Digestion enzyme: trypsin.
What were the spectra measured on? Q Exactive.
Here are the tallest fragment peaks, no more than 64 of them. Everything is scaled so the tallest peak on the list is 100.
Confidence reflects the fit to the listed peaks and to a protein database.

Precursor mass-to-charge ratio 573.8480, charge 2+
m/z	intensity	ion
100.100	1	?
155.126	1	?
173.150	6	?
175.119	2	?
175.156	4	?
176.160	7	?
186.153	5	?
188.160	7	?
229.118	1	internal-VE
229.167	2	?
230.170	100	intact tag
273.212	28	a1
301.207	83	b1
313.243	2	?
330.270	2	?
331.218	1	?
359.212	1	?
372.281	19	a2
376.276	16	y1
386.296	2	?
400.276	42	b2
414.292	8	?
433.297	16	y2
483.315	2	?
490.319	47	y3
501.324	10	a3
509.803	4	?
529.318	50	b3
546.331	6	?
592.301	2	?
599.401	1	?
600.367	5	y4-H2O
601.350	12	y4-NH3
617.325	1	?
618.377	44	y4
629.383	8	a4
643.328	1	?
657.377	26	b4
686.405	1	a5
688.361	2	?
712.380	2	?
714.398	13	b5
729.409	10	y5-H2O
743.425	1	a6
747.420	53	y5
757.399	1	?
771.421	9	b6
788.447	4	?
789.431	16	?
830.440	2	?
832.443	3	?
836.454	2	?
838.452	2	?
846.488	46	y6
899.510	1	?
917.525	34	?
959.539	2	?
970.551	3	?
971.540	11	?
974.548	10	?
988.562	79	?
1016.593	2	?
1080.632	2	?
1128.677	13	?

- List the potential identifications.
  (tmt)-AVEQGGK(tmt)
How sure: 0.99

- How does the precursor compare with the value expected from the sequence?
  +0.4 ppm, based on a calculated m/z of 573.8478.

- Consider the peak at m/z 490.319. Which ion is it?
  m/z 490.319: y3, the last 3 residues (GGK), charge 1+.